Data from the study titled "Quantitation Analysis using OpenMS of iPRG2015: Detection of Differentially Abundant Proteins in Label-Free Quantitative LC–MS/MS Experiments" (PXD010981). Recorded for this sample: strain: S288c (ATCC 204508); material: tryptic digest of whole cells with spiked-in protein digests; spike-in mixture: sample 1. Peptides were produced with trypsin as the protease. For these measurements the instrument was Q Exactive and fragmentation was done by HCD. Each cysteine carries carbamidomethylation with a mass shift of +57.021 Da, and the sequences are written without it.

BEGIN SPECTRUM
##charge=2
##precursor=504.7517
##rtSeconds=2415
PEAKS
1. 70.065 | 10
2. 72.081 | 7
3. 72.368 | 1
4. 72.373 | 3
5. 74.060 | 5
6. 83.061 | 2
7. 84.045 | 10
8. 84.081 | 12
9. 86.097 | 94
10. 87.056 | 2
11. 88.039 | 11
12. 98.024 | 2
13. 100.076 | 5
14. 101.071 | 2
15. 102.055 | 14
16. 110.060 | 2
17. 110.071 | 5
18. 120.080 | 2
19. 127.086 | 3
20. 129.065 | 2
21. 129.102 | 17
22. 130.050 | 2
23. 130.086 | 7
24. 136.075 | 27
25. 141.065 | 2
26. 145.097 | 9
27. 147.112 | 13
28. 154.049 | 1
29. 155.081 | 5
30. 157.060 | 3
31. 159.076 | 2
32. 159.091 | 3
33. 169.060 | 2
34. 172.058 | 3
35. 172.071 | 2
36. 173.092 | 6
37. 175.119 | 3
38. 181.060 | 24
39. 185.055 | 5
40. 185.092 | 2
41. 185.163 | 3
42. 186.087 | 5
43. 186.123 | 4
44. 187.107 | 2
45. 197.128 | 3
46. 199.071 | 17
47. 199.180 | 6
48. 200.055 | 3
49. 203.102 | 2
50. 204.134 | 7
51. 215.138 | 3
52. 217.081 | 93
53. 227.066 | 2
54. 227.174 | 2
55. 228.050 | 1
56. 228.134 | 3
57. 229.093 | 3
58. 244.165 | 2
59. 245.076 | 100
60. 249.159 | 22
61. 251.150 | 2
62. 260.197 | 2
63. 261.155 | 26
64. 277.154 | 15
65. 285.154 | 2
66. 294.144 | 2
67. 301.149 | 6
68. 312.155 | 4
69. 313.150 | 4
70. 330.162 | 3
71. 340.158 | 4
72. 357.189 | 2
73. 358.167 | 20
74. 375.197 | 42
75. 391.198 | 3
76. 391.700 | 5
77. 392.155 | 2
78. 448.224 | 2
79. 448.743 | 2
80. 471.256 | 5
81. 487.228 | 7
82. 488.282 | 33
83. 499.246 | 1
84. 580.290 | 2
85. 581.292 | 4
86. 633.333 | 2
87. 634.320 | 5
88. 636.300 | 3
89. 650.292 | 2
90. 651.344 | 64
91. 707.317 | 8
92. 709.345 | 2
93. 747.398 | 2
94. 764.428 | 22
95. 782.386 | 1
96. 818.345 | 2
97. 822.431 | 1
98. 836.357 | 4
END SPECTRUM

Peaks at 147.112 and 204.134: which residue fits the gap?
Delta = 57.022; match: glycine (G) (residue mass 57.021).

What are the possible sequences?
1. DEIYINGGK (firm)

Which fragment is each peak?
84.045 is immonium E-H2O, 84.081 is immonium K-NH3, 86.097 is immonium L/I, 87.056 is immonium N, 88.039 is a1, 102.055 is immonium E, 129.102 is y1-H2O, 130.086 is y1-NH3, 136.075 is immonium Y, 147.112 is y1, 172.071 is NG internal, 186.123 is y2-H2O, 187.107 is y2-NH3, 204.134 is y2, 217.081 is a2, 227.066 is b2-H2O, 228.134 is IN internal, 229.093 is NGG internal, 245.076 is b2, 249.159 is IY-CO internal, 261.155 is y3, 277.154 is IY internal, 285.154 is ING internal, 330.162 is a3, 357.189 is y4-H2O, 375.197 is y4, 391.198 is YIN internal, 471.256 is y5-NH3, 488.282 is y5, 651.344 is y6, 747.398 is y7-NH3, 764.428 is y7

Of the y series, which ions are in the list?
y1, y2, y3, y4, y5, y6 and y7.

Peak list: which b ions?
b2.

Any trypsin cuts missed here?
None present.